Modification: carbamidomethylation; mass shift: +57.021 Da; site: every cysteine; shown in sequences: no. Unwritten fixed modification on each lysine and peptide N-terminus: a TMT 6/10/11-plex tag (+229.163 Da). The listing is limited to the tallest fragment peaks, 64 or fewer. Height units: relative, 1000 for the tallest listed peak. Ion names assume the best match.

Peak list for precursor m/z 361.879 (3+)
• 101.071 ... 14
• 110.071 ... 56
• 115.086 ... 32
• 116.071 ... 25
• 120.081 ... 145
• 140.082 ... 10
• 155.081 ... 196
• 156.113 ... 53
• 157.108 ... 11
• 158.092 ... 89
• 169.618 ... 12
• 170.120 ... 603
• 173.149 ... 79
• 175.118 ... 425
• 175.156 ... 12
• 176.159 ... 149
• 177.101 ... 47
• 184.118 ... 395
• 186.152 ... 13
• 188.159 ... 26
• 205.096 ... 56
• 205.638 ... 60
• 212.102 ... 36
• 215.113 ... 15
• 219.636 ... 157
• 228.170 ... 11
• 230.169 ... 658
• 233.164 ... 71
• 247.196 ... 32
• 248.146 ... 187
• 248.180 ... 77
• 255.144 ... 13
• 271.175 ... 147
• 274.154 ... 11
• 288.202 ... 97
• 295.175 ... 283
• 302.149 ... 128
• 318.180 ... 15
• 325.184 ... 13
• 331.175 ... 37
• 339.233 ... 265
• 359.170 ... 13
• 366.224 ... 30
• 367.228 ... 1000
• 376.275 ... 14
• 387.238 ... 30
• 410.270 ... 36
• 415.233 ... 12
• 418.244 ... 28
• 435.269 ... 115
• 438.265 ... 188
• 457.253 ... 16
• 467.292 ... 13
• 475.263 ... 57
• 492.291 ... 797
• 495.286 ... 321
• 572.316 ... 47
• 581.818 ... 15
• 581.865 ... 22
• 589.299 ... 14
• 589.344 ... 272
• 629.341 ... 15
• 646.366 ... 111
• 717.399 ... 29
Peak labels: y1 = 175.118, y2 = 288.202, y3 = 435.269, y4 = 492.291, y5 = 589.344, y5^2 = 295.175, y6 = 646.366, y7 = 717.399, b1 = 367.228, b1^2 = 184.118, b2 = 438.265, b2^2 = 219.636, b3 = 495.286, b3^2 = 248.146, b5^2 = 325.184, y1-H2O = 157.108, y1-NH3 = 158.092, y2-NH3 = 271.175, y3-NH3 = 418.244, y4-NH3 = 475.263, y5-NH3 = 572.316, y6-NH3 = 629.341, a1 = 339.233, a2 = 410.270, a3 = 467.292, GP internal = 155.081, GF-CO internal = 177.101, GF internal = 205.096, GPG internal = 212.102, PGF internal = 302.149, GFI internal = 318.180, GPGF internal = 359.170, PGFI internal = 415.233, immonium H = 110.071, immonium F = 120.081, tag ion = 230.169
Peptide matches: {"HAGPGFIR": "very strong"}
PTMs: only the fixed ones; Intensity explained: 81%; Bond coverage: 7 of 7; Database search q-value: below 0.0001; Source protein: GRB2-associated-binding protein 3 (Gab3, Q8BSM5); Organism: Mus musculus; Measured neutral mass: 1082.615 Da; Order not fixed by the main ion series: none

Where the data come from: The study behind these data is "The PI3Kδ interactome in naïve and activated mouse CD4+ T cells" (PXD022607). The sample was sourced from Mus musculus. Sample conditions: material: CD4+ T cell blasts; extract: streptavidin affinity purification; mixed: p110δ-AviTag vs control pull-down, unstimulated vs TCR-stimulated. Digestion: trypsin. MS/MS on Q Exactive Plus, fragmentation by HCD.